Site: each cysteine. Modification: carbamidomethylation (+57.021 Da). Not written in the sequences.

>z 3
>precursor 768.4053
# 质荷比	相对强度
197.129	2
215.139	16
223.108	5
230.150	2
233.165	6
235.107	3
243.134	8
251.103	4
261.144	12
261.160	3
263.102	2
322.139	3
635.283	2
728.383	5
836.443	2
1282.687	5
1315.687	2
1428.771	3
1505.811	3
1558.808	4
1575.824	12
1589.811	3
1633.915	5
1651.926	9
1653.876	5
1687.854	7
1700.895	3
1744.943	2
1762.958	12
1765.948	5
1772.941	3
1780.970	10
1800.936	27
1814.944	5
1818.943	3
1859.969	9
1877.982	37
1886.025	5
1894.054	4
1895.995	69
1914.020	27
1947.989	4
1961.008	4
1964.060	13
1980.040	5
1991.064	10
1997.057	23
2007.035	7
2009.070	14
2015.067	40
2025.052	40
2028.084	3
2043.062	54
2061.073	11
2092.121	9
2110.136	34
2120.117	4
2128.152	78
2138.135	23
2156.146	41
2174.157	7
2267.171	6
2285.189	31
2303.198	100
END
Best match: ELLEKDRQNRLGAKEDFLE 99%
Modifications: none; Monoisotopic mass: 2302.1917 Da; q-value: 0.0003; Protein match: Serine/threonine-protein kinase Sgk3 (SGK3, Q96BR1); Position in protein: 394-412; Neutral mass: 2302.194 Da
Peak labels:
m/z 215.139: a2
m/z 233.165: int FL-28
m/z 235.107: int DF-28
m/z 243.134: b2
m/z 261.144: y2
m/z 261.160: int FL
m/z 263.102: int DF
m/z 728.383: b6
m/z 1282.687: b10
m/z 1505.811: b13-18
m/z 1558.808: y13-17
m/z 1575.824: y13
m/z 1633.915: b14-18
m/z 1651.926: b14
m/z 1762.958: b15-18
m/z 1780.970: b15
m/z 1800.936: y15-18
m/z 1818.943: y15
m/z 1877.982: b16-18
m/z 1895.995: b16
m/z 1947.989: y16
m/z 2015.067: a17
m/z 2025.052: b17-18
m/z 2043.062: b17
m/z 2061.073: y17
m/z 2128.152: a18
m/z 2138.135: b18-18
m/z 2156.146: b18
m/z 2174.157: y18
m/z 2303.198: precursor

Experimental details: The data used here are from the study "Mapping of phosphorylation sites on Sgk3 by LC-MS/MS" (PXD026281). Source organism: Homo sapiens. The sample was digested using Glu-C. Acquisition instrument: Q Exactive. Where isotope peaks gave a fragment's charge, it was converted to its singly charged m/z.